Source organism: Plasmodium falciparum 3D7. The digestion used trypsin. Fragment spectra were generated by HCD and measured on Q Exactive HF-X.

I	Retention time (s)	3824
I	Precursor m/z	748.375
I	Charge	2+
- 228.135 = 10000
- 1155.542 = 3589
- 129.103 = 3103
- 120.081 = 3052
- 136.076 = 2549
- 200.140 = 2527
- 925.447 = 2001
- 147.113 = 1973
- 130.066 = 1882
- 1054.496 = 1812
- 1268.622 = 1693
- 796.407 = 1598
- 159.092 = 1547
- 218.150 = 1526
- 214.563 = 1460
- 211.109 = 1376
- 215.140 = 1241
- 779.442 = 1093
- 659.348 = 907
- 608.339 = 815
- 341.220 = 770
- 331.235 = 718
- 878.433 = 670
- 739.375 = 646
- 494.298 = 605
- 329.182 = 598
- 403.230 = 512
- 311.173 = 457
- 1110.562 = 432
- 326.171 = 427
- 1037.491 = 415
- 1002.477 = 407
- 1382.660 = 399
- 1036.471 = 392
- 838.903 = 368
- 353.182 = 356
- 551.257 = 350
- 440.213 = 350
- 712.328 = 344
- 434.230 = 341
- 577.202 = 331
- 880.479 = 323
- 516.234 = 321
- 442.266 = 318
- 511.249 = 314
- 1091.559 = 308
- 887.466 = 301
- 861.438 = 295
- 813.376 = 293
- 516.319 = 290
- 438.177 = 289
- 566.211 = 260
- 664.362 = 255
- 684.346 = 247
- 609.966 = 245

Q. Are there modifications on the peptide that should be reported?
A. No, none.

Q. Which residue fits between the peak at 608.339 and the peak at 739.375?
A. gap=131.036; residue=methionine (M); residue mass=131.040

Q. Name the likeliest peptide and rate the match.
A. INITEEGMNYLAK
ID confidence: 99%

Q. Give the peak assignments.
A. y1-H2O = 129.103 | immonium Y = 136.076 | y1 = 147.113 | a2 = 200.140 | b2-NH3 = 211.109 | internal IT = 215.140 | y2 = 218.150 | b2 = 228.135 | internal NIT-H2O = 311.173 | internal NIT = 329.182 | y3 = 331.235 | b3 = 341.220 | b4 = 442.266 | y4 = 494.298 | y5 = 608.339 | y6 = 739.375 | y7 = 796.407 | y8 = 925.447 | y9-H2O = 1036.471 | y9 = 1054.496 | y10 = 1155.542 | y11 = 1268.622 | y12 = 1382.660

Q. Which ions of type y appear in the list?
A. y1, y2, y3, y4, y5, y6, y7, y8, y9, y10, y11 and y12.

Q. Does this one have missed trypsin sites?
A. It has none.

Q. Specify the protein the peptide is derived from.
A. RuvB-like helicase (PF3D7_1106000, Q8IIU3), residues 403 to 415.